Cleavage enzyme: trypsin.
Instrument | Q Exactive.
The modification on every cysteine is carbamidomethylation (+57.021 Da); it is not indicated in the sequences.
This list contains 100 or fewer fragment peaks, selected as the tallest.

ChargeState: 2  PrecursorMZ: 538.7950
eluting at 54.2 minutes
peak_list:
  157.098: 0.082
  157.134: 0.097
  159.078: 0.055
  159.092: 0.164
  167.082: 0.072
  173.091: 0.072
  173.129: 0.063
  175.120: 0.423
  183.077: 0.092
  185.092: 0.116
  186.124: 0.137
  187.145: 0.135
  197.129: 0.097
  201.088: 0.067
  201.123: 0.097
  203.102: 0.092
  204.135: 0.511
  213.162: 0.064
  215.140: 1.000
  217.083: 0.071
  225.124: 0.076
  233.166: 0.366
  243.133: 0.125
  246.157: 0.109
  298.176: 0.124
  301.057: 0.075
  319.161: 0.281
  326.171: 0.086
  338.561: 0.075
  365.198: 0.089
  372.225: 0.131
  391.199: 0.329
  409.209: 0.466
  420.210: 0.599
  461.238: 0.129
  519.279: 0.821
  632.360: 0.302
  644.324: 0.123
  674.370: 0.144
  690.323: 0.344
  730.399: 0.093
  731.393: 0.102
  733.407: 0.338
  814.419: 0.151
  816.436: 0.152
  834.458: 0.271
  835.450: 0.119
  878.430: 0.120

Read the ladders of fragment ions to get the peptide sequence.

Taking the precursor at m/z 538.7950 with its charge of 2+, we get a neutral mass of 1075.575 Da.

Series: y; read from: C-terminus; start: water plus a proton (19.018):
y2 204.135: +185.117 = a mass that would fit G + K
y3 319.161: +115.026 = D
y4 420.210: +101.049 = T
y5 519.279: +99.069 = V
y6 632.360: +113.081 = L/I
y7 733.407: +101.047 = T
y8 834.458: +101.051 = T
Delta mass, final y ion to intact peptide (MH+): 242.12 = a mass that would fit E + L/I, or K + N

These singly charged ions give only part of the sequence: {242.12}TTLVTD{185.117}. Leu and Ile weigh the same, so both are written L.

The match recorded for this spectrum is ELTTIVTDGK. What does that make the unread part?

EL accounts for the 242.12 gap (calc. 242.127).
GK accounts for the 185.117 gap (calc. 185.116).
Total: 1075.576 Da calculated, 1075.575 Da from the precursor.

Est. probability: 99%
Peak labels:
mz,ion
173.129,internal-VT-CO
185.092,internal-TT-H2O
186.124,y2-H2O+
201.123,internal-VT
203.102,internal-TT
204.135,y2+
215.140,a2+
217.083,internal-TD
225.124,b2-H2O+
243.133,b2+
319.161,y3+
326.171,b3-H2O+
420.210,y4+
519.279,y5+
632.360,y6+
733.407,y7+
816.436,y8-H2O+
834.458,y8+